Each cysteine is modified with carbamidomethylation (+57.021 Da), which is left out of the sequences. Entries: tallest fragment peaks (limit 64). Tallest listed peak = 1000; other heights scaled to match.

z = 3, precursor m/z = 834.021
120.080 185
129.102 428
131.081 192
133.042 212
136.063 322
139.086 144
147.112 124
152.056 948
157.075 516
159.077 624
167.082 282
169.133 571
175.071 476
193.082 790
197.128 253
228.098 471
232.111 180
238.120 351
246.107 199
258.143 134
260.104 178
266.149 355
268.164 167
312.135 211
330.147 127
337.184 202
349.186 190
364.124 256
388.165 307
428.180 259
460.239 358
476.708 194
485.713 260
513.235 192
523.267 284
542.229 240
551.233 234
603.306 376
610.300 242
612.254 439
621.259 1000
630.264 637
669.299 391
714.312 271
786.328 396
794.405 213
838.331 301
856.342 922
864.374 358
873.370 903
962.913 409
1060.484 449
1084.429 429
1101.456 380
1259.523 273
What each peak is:
int TG-28: 131.081
imm(C(cam)): 133.042
int TG: 159.077
int PV-28: 169.133
y2-18: 175.071
y2: 193.082
int PV: 197.128
int VC-28: 232.111
y3-18: 246.107
int TGV: 258.143
int VC: 260.104
int PVA: 268.164
int PMT-18: 312.135
int PMT: 330.147
int S[Phospho]PV: 364.124
int CVQ: 388.165
b8-18(2+): 428.180
y5: 460.239
b9-18(2+): 476.708
b9(2+): 485.713
b10-18(2+): 542.229
b10(2+): 551.233
b12-18(2+): 621.259
b12(2+): 630.264
b7: 786.328
b8-17: 856.342
b16-18(2+): 864.374
b8: 873.370
b10-17: 1084.429
b10: 1101.456
b12: 1259.523
ID: QGADREESPMTGVCVQQS[Phospho]PVASS
Reliability: tentative, 60%
Next best: QGADREESPMT[Phospho]GVCVQQSPVASS [doubtful, 25%]
The doubt is over which residue is modified.
Source protein: Dual specificity tyrosine-phosphorylation-regulated kinase 1A (DYRK1A, Q13627)
Protein's organism: Homo sapiens
Precursor neutral mass: 2499.041 Da

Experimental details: The sample material stems from Homo sapiens. The sample: material: cancer cell line. Proteins were digested with trypsin. Note that the instrument was Q Exactive Plus.